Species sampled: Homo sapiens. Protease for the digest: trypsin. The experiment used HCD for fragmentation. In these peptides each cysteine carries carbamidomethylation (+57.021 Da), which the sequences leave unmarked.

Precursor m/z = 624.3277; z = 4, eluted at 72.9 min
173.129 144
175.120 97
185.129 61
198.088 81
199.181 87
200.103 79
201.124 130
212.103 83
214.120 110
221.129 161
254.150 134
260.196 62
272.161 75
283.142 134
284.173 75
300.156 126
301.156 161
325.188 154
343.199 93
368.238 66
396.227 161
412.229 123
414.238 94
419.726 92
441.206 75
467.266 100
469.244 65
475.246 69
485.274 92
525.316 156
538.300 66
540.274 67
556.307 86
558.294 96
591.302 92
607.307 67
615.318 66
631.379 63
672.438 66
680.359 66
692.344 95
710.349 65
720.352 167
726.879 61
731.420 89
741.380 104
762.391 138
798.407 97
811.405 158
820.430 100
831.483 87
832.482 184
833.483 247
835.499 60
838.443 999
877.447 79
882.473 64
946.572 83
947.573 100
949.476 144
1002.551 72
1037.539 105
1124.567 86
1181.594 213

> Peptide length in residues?
28 residues in total.

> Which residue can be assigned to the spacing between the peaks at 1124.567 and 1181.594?
For a gap of 57.027, the match is glycine (G), with residue mass 57.021.

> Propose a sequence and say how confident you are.
1. AAASLAAVSGTAAASLGSAQPTDLGAHK - 0.99

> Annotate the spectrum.
284.173 (y2) | 412.229 (y4) | 525.316 (y5) | 838.443 (y8) | 419.726 (y8(2+)) | 1037.539 (y10) | 1124.567 (y11) | 1181.594 (y12) | 591.302 (y12(2+)) | 726.879 (y15(2+)) | 762.391 (y16(2+)) | 214.120 (b3) | 301.156 (b4) | 414.238 (b5) | 485.274 (b6) | 556.307 (b7) | 820.430 (y8-18) | 949.476 (y9-17) | 475.246 (y9-17(2+)) | 283.142 (b4-18) | 396.227 (b5-18) | 467.266 (b6-18) | 538.300 (b7-18) | 882.473 (b11-18) | 173.129 (internal SL-28) | 185.129 (internal LA) | 200.103 (internal AQ) | 201.124 (internal SL) | 254.150 (internal ASL-18) | 272.161 (internal ASL) | 343.199 (internal AASL)

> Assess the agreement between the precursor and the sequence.
The calculated m/z equals 624.3279; accordingly, the error equals -0.3 ppm.